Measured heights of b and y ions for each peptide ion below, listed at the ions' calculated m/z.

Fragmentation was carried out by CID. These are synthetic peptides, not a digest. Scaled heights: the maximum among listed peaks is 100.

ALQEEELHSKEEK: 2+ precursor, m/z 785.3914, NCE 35
276.155 (21) (y2)
313.187 (9) (b3)
405.198 (17) (y3)
442.230 (11) (b4)
500.259 (4) (y8++)
533.293 (21) (y4)
564.780 (2) (y9++)
571.272 (9) (b5)
583.296 (5) (b10++)
620.325 (100) (y5)
629.302 (23) (y10++)
647.817 (16) (b11++)
693.331 (27) (y11++)
700.315 (23) (b6)
712.339 (85) (b12++)
749.873 (22) (y12++)
757.384 (94) (y6)
813.399 (19) (b7)
870.468 (54) (y7)
950.458 (72) (b8)
999.511 (53) (y8)
1037.490 (36) (b9)
1128.553 (48) (y9)
1165.585 (44) (b10)
1257.596 (49) (y10)
1294.627 (37) (b11)
1385.654 (9) (y11)
1423.670 (28) (b12)

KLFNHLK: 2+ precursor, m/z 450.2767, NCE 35
147.113 (21) (y1)
242.186 (14) (b2)
256.153 (1) (y4++)
260.197 (16) (y2)
320.682 (7) (b5++)
329.687 (4) (y5++)
377.224 (8) (b6++)
386.229 (14) (y6++)
389.255 (4) (b3)
397.256 (8) (y3)
503.298 (4) (b4)
511.299 (12) (y4)
640.357 (36) (b5)
658.367 (72) (y5)
753.441 (66) (b6)
771.451 (100) (y6)

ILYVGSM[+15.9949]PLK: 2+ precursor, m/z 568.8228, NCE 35
227.175 (30) (b2)
357.250 (11) (y3)
390.239 (30) (b3)
455.739 (42) (y8++)
489.307 (26) (b4)
504.285 (3) (y4)
512.281 (5) (y9++)
546.329 (7) (b5)
591.317 (11) (y5)
633.361 (1) (b6)
648.339 (72) (y6)
747.407 (44) (y7)
780.396 (9) (b7)
910.470 (100) (y8)
990.533 (11) (b9)
1023.554 (3) (y9)

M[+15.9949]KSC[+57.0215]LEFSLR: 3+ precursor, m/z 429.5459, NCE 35
175.119 (3) (y1)
262.104 (21) (b4++)
276.138 (2) (b2)
288.203 (6) (y2)
318.646 (27) (b5++)
326.177 (4) (y5++)
375.235 (29) (y3)
382.719 (2) (y6++)
383.167 (97) (b6++)
456.701 (16) (b7++)
500.217 (3) (b8++)
506.250 (5) (y8++)
522.303 (100) (y4)
523.200 (36) (b4)
570.298 (2) (y9++)
636.284 (10) (b5)
651.346 (29) (y5)
765.327 (9) (b6)

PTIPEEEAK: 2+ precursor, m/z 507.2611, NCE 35
199.108 (11) (b2)
218.150 (6) (y2)
312.192 (9) (b3)
347.193 (2) (y3)
351.669 (2) (y6++)
408.211 (4) (y7++)
458.735 (4) (y8++)
476.235 (5) (y4)
538.287 (2) (b5)
605.278 (2) (y5)
667.330 (1) (b6)
702.330 (100) (y6)
796.372 (6) (b7)
815.415 (23) (y7)
867.409 (3) (b8)
916.462 (7) (y8)

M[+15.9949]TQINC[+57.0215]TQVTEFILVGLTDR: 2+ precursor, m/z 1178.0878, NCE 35
377.149 (2) (b3)
391.194 (5) (y3)
490.233 (6) (b4)
504.278 (6) (y4)
561.299 (100) (y5)
604.276 (5) (b5)
632.351 (2) (y11++)
660.367 (34) (y6)
681.885 (2) (y12++)
764.307 (7) (b6)
773.452 (82) (y7)
796.438 (3) (y14++)
865.354 (7) (b7)
876.453 (2) (y15++)
886.536 (24) (y8)
933.475 (2) (y16++)
990.017 (1) (y17++)
993.413 (13) (b8)
1033.604 (36) (y9)
1054.046 (10) (y18++)
1092.481 (25) (b9)
1104.570 (3) (y19++)
1162.647 (22) (y10)
1193.529 (7) (b10)
1263.694 (50) (y11)
1322.572 (12) (b11)
1362.763 (25) (y12)
1469.640 (16) (b12)
1490.821 (21) (y13)
1582.724 (40) (b13)
1591.869 (16) (y14)
1695.808 (21) (b14)
1751.900 (18) (y15)
1794.876 (62) (b15)
1851.898 (4) (b16)
1865.943 (26) (y16)
1964.982 (8) (b17)
1979.027 (8) (y17)

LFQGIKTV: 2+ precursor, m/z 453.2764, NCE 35
219.134 (23) (y2)
261.160 (59) (b2)
323.200 (26) (y6++)
347.229 (40) (y3)
389.218 (34) (b3)
394.737 (15) (b7++)
396.734 (10) (y7++)
446.240 (6) (b4)
460.313 (3) (y4)
517.334 (80) (y5)
559.324 (31) (b5)
645.393 (100) (y6)
687.419 (19) (b6)
788.466 (20) (b7)
792.461 (7) (y7)

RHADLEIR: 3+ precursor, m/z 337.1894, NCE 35
147.587 (12) (b2++)
175.119 (7) (y1)
183.106 (11) (b3++)
240.619 (100) (b4++)
265.668 (11) (y4++)
288.203 (66) (y2)
294.167 (37) (b2)
297.161 (21) (b5++)
323.182 (10) (y5++)
358.701 (4) (y6++)
361.683 (29) (b6++)
365.204 (7) (b3)
417.246 (47) (y3)
418.225 (11) (b7++)
427.230 (2) (y7++)
480.231 (33) (b4)
530.330 (34) (y4)
593.315 (7) (b5)
645.357 (12) (y5)
716.394 (2) (y6)

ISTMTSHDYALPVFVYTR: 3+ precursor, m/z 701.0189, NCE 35
276.167 (2) (y2)
343.187 (2) (y5++)
433.212 (1) (b4)
439.230 (15) (y3)
441.248 (80) (y7++)
497.790 (9) (y8++)
534.259 (2) (b5)
538.298 (19) (y4)
554.242 (20) (b10++)
610.784 (69) (b11++)
614.840 (5) (y10++)
621.291 (1) (b6)
659.311 (14) (b12++)
672.353 (2) (y11++)
685.367 (43) (y5)
708.845 (3) (b13++)
740.883 (1) (y12++)
782.379 (15) (b14++)
784.435 (12) (y6)
831.913 (14) (b15++)
834.923 (3) (y14++)
873.377 (5) (b8)
881.488 (100) (y7)
900.443 (2) (y15++)
913.445 (4) (b16++)
950.967 (11) (y16++)
963.969 (4) (b17++)
994.572 (7) (y8)
1036.440 (1) (b9)
1065.609 (2) (y9)
1107.478 (36) (b10)
1220.562 (58) (b11)

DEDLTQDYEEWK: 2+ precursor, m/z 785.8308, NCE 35
245.077 (9) (b2)
333.192 (19) (y2)
360.104 (49) (b3)
462.235 (15) (y3)
473.188 (23) (b4)
499.217 (2) (y7++)
549.741 (5) (y8++)
574.235 (31) (b5)
591.277 (29) (y4)
606.283 (3) (y9++)
663.796 (18) (y10++)
702.294 (13) (b6)
728.317 (2) (y11++)
754.341 (32) (y5)
817.321 (11) (b7)
869.368 (56) (y6)
980.384 (23) (b8)
997.426 (64) (y7)
1098.474 (100) (y8)
1109.427 (14) (b9)
1211.558 (14) (y9)
1238.469 (17) (b10)
1326.585 (18) (y10)
1424.549 (25) (b11)

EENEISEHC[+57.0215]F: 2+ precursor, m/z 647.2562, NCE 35
259.092 (2) (b2)
326.117 (4) (y2)
463.176 (15) (y3)
484.701 (42) (b8++)
502.178 (5) (b4)
518.214 (5) (y8++)
564.717 (6) (b9++)
592.218 (11) (y4)
615.262 (18) (b5)
679.250 (100) (y5)
792.334 (27) (y6)
831.337 (2) (b7)
921.377 (5) (y7)
968.396 (2) (b8)
1035.420 (8) (y8)

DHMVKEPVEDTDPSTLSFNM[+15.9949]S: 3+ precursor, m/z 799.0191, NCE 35
253.093 (4) (b2)
367.128 (10) (y3)
384.134 (2) (b3)
468.734 (2) (b8++)
483.202 (3) (b4)
514.197 (10) (y4)
533.255 (5) (b9++)
590.769 (5) (b10++)
601.229 (33) (y5)
611.297 (4) (b5)
641.293 (10) (b11++)
698.806 (68) (b12++)
714.313 (11) (y6)
740.340 (3) (b6)
747.332 (14) (b13++)
790.849 (12) (b14++)
815.360 (3) (y7)
837.392 (1) (b7)
841.372 (16) (b15++)
897.914 (100) (b16++)
902.392 (4) (y8)
936.461 (3) (b8)
941.430 (31) (b17++)
956.928 (7) (y17++)
999.445 (16) (y9)
1006.462 (17) (y18++)
1014.965 (39) (b18++)
1065.503 (2) (b9)
1071.982 (10) (y19++)
1114.472 (3) (y10)
1140.512 (1) (y20++)
1145.504 (3) (b20++)
1180.530 (1) (b10)
1396.605 (3) (b12)